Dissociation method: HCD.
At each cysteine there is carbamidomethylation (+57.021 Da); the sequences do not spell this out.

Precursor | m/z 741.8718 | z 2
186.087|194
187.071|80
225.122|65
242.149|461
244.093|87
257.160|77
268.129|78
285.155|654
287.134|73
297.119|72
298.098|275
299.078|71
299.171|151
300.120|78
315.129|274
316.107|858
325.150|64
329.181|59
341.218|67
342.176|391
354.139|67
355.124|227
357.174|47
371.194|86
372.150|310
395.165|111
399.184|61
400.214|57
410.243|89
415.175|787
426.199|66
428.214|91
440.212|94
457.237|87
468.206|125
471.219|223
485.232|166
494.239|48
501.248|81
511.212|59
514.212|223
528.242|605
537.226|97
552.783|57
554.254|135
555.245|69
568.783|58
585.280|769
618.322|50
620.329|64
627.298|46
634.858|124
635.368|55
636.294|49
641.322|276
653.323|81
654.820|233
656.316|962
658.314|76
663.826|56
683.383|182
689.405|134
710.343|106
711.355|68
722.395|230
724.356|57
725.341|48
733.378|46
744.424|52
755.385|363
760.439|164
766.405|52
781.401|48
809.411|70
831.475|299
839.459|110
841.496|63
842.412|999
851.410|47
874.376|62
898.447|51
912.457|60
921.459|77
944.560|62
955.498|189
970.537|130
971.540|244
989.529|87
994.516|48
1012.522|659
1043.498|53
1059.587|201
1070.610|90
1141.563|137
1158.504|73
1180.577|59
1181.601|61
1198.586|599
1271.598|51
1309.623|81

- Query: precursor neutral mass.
  Neutral mass = 2 × (m/z − 1.00728) = 1481.729 Da.

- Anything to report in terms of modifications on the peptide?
  Yes, modified as follows: carbamylation on the N-terminus.

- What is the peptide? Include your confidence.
  (+43.01)-LQGEGLSVAGIVCH
Confidence: 99%
Runners-up: none close

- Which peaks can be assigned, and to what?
  316.107 y2
415.175 y3
585.280 y5
656.316 y6
755.385 y7
842.412 y8
1012.522 y10
1141.563 y11
1198.586 y12
663.826 y13^2+
285.155 b2
342.176 b3
471.219 b4
528.242 b5
641.322 b6
298.098 y2-H2O
994.516 y10-H2O
1180.577 y12-H2O
1309.623 y13-NH3
654.820 y13-H2O^2+
268.129 b2-NH3
325.150 b3-NH3
511.212 b5-NH3
710.343 b7-H2O
809.411 b8-H2O
257.160 a2
186.087 QG internal
187.071 GE internal
242.149 AGI internal
244.093 GEG internal
297.119 QGE-H2O internal
315.129 QGE internal
341.218 VAGI internal
357.174 GEGL internal
372.150 QGEG internal

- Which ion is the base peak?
  The peak at m/z 842.412 is the ion y8, which here means the last 8 residues (SVAGIVCH), charge 1+.

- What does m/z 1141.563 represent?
  The peak at m/z 1141.563 belongs to y11, i.e. the last 11 residues (EGLSVAGIVCH), charge 1+.

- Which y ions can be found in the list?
  y2, y3, y5, y6, y7, y8, y10, y11, y12 and y13.

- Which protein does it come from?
  Dehydrogenase/reductase SDR family member 2, mitochondrial (DHRS2, Q13268), residues 80 to 93.